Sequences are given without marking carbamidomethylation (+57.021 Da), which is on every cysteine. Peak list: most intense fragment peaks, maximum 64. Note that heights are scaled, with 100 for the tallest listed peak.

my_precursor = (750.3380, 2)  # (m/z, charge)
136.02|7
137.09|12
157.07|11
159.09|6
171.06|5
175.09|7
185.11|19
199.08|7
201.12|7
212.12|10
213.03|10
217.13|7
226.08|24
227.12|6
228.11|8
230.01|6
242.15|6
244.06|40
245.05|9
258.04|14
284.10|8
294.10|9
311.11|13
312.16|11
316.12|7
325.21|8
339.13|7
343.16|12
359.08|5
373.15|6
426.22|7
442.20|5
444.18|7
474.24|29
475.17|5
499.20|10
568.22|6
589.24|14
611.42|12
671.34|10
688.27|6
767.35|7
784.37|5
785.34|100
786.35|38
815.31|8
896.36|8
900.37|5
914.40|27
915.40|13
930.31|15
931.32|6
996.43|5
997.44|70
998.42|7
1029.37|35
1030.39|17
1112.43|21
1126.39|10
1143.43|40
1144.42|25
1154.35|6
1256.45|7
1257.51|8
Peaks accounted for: y1 185.11, b2-18 226.08, b2 244.06, y3-18 325.21, b3-18 339.13, y3 343.16, y4 474.24, y4 iso1 475.17, b5-18 568.22, y5 589.24, y6-17 671.34, y6 688.27, y7-18 767.35, a7 784.37, y7 785.34, y7 iso1 786.35, y8-18 896.36, y8 914.40, y8 iso1 915.40, y9 1029.37, y9 iso1 1030.39, y10-17 1126.39, y10 1143.43, y10 iso1 1144.42, y11 1256.45
Proposed peptides:
- ENINDEPVDMSAR[Label:13C(6)15N(4)] (99%)
Mods: a heavy SILAC label on R13
Elemental formula: C53[13C]6H96N14[15N]4O25S
Matched intensity: 57%
Bond coverage: 10 of 12
Observed mass: 1498.661 Da
Residues whose order the peaks leave open: E1-N2, S11-A12

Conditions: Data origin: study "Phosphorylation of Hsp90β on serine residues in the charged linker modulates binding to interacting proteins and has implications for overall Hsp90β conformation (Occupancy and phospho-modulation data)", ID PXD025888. Sampled organism(s): Homo sapiens. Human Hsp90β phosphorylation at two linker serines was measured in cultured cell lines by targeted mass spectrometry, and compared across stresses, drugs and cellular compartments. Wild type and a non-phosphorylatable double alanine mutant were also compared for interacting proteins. Mass spectrometer: Orbitrap Fusion. MS2 resolution: low (0.5 m/z tolerance).